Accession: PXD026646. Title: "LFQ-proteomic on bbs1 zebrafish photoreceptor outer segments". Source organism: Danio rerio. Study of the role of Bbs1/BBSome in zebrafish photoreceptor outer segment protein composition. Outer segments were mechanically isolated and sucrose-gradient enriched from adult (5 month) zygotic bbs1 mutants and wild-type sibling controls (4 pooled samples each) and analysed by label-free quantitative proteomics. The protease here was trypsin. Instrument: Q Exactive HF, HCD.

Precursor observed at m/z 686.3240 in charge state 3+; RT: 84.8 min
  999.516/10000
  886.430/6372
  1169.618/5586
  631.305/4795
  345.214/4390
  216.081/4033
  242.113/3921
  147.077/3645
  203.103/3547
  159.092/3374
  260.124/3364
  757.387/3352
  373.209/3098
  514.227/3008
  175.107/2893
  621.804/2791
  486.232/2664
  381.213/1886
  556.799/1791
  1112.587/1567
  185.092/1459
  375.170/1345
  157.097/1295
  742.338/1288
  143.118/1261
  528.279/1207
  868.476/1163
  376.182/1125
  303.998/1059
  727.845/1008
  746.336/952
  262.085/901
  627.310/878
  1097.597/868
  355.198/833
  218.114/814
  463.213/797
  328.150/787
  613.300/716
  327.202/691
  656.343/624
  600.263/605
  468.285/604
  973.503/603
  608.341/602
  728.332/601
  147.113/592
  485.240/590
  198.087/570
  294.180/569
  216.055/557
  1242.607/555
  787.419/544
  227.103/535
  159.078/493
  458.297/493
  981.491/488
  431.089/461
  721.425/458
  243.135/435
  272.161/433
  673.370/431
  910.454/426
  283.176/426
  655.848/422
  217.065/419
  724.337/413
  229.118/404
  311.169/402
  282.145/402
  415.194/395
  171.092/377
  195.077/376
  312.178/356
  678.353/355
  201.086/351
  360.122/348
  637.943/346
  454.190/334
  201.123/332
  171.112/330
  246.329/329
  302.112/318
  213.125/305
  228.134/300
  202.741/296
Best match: M[Oxidation]NIVEPDPGDWNTFLHR (prob. 0.90)
Mods: oxidation on M1; Chemical formula: C91H133N25O28S; Calculated mass: 2055.9473 Da; Matched intensity: 11%; Bonds covered: 8 of 16; Protein: Cytosolic sulfotransferase 1 (sult1st1, Q6PH37); Order taken from the database: M1-N2, V4-E5, P6-D7, P8-D10, T13-L15, H16-R17
Annotation: 159.092 imm. W, 198.087 b2-CH4SO+, 262.085 b2+, 311.169 b3-CH4SO+, 312.178 y2+, 375.170 b3+, 621.804 y10++, 673.370 y5+, 727.845 y12++, 787.419 y6+, 973.503 y7+, 1242.607 y10+
Probably co-isolated: TTGIIETQFSFK, charge 2, m/z 686.36; its peaks: 147.113 y1+, 203.103 b2+, 260.124 b3+, 294.180 y2+, 373.209 b4+, 381.213 y3+, 528.279 y4+, 656.343 y5+, 757.387 y6+, 886.430 y7+, 999.516 y8+, 1169.618 y10+